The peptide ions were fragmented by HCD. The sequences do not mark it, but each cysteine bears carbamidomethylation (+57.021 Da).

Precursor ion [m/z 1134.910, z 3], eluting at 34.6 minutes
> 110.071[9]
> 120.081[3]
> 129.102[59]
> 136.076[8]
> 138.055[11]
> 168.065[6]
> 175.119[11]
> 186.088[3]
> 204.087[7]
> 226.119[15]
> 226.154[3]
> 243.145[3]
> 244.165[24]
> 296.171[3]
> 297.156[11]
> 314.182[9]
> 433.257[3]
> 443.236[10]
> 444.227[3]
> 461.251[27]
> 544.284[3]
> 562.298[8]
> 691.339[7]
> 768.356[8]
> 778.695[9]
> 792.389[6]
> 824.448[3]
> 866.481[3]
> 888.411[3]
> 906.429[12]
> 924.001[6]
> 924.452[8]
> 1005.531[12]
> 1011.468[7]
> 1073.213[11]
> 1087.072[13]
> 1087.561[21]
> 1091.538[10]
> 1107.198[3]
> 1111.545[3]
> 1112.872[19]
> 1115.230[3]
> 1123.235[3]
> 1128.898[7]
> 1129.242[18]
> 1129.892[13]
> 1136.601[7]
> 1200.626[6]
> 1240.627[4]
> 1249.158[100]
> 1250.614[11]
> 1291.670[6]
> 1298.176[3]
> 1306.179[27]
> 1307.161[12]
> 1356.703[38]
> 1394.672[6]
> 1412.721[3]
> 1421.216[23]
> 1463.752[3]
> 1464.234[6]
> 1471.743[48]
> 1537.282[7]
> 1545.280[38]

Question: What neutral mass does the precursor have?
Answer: 3401.708 Da, obtained as 3 × (m/z − 1.00728).

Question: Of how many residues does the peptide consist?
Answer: It contains 29 residues.

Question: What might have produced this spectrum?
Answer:
  ANKFTETNPQVYYQASLRPYGVTVYHSLR (very strong, 99%)

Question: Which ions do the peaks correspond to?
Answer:
175.119: y1
1291.670: y11
824.448: y14++
924.001: y16++
1005.531: y17++
1087.072: y18++
1136.601: y19++
1200.626: y20++
1249.158: y21++
1306.179: y22++
1356.703: y23++
1421.216: y24++
1471.743: y25++
1545.280: y26++
1073.213: y27+++
186.088: b2
314.182: b3
461.251: b4
562.298: b5
691.339: b6
792.389: b7
906.429: b8
1240.627: y21-NH3++
1412.721: y24-NH3++
296.171: b3-H2O
297.156: b3-NH3
443.236: b4-H2O
444.227: b4-NH3
544.284: b5-H2O
888.411: b8-H2O
433.257: a4
1128.898: parent-H2O+++
1129.242: parent-NH3+++
226.119: int PQ
243.145: int NK
110.071: immonium H
120.081: immonium F
136.076: immonium Y